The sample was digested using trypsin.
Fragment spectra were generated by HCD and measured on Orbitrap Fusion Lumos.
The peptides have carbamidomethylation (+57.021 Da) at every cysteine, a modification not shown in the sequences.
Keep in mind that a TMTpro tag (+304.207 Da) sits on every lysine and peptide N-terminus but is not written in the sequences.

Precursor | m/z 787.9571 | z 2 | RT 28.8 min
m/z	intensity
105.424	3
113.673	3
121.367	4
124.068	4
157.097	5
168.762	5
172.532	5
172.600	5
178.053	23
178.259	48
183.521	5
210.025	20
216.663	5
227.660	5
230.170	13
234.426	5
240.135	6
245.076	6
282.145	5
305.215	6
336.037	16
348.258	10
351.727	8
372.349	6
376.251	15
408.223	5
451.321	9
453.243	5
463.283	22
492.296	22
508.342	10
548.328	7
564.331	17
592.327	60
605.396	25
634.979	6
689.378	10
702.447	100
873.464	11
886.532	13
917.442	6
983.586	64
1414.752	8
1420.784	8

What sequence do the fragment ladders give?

The uncharged mass of the precursor at m/z 787.9571 (2+) is 1573.900 Da.

y ladder, read from the C-terminal end, beginning with water plus a proton (19.018):
y1 451.321: +432.303 = K(+304.21)
y2 508.342: +57.021 = G
y3 605.396: +97.054 = P
y4 702.447: +97.051 = P
y6 886.532: +184.085 = a gap that may be P + S (this step gives no order)
y7 983.586: +97.054 = P
Delta mass, final y ion to intact peptide (MH+): 591.32 = a gap that may be T + W, after taking off the terminal +304.21 (this step gives no order)

For the b series, read from the N-terminus and start from a proton (1.007):
b1 376.251: +375.244 = A with the terminal +304.21
b2 463.283: +87.032 = S
b3 592.327: +129.044 = E
b4 689.378: +97.051 = P
b6 873.464: +184.086 = a gap that may be P + S (this step gives no order)

What the steps support is ASEP[184.086 Da]PPGK; they leave the rest open.

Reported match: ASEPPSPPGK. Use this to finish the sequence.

184.086 = PS (calculated 184.085)
Total: 1573.896 Da calculated, 1573.900 Da from the precursor.

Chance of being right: 99%
Identified fragments: 702.447: y4, 983.586: y7, 592.327: b3, 605.396: y3, 463.283: b2, 492.296: y7++, 564.331: a3, 376.251: b1, 886.532: y6, 873.464: b6, 508.342: y2, 348.258: a1, 689.378: b4, 451.321: y1, 305.215: tag ion, 282.145: internal PPS